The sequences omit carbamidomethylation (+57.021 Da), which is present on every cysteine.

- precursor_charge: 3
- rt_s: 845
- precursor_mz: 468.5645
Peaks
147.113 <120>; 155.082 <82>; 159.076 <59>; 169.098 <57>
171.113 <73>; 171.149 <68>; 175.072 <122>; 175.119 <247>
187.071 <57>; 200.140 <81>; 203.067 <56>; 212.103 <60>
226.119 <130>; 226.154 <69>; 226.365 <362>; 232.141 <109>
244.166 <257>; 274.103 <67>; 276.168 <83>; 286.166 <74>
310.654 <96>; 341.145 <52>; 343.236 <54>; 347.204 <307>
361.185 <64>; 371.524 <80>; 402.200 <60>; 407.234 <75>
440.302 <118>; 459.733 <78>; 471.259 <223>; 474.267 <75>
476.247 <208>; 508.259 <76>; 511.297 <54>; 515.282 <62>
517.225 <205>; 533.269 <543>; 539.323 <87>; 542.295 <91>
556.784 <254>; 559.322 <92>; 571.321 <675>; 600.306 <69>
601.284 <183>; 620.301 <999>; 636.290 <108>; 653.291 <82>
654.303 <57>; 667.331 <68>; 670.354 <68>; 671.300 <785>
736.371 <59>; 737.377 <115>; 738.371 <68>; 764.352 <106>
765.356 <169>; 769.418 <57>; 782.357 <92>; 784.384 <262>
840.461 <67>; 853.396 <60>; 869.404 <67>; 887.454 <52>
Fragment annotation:
- PG internal, 155.082
- SA internal, 159.076
- GI internal, 171.113
- a2, 175.072
- y1, 175.119
- GE internal, 187.071
- AK internal, 200.140
- b2, 203.067
- b3, 274.103
- y2, 276.168
- y6++, 310.654
- y3, 347.204
- b4, 402.200
- y4, 476.247
- b5, 517.225
- y5, 533.269
- y11-H2O++, 556.784
- y6, 620.301
- b7-H2O, 653.291
- b7, 671.300
- b8, 784.384
- y9, 887.454
Possible sequences: {"DSAKDPGISGEATR": 0.99}
Mods: none; Formula: C56H94N18O24; Monoisotopic mass: 1402.6688 Da; Cleavages seen: 11 of 13; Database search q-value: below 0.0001; Protein: Serine/threonine-protein kinase MRCK gamma (CDC42BPG, Q6DT37); Protein positions: 824-837

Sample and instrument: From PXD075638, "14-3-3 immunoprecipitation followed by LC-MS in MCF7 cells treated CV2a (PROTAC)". Sampled organism(s): Homo sapiens. Sample conditions: strain: MCF7; material: cells; extract: pan-14-3-3 immunoprecipitation. Cleavage enzyme: trypsin. Run on Orbitrap Exploris 480, fragmented with HCD.